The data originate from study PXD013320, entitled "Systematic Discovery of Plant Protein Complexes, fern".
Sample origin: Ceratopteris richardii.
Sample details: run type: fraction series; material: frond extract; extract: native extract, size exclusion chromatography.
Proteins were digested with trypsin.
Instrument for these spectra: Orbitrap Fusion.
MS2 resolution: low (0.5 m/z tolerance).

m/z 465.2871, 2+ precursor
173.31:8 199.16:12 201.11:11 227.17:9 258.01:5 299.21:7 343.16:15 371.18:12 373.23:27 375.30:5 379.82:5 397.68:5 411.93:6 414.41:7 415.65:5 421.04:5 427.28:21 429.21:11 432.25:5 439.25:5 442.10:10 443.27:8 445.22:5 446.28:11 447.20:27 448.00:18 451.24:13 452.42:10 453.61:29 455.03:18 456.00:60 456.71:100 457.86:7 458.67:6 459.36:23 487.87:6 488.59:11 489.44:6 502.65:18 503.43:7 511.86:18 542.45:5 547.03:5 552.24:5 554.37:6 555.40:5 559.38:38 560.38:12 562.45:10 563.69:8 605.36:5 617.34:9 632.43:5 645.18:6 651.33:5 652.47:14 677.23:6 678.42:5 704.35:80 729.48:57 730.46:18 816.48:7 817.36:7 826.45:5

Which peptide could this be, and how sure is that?
LSGIALEVK (prob. 0.98)

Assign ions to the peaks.
201.11 -> b2+ | 371.18 -> b4+ | 375.30 -> y3+ | 456.71 -> prec-H2O++ | 555.40 -> b6+ | 559.38 -> y5+ | 560.38 -> y5+ isotope | 729.48 -> y7+ | 730.46 -> y7+ isotope | 816.48 -> y8+

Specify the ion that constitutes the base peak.
The peak at m/z 456.71 is prec-H2O++: the whole peptide after loss of water.

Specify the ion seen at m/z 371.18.
m/z 371.18: b4+, the first 4 residues (LSGI), charge 1+.

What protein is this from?
ATP citrate synthase (KP509_16G069100, A0A8T2SZP0), residues 36 to 44.

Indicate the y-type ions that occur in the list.
y3, y5, y7 and y8.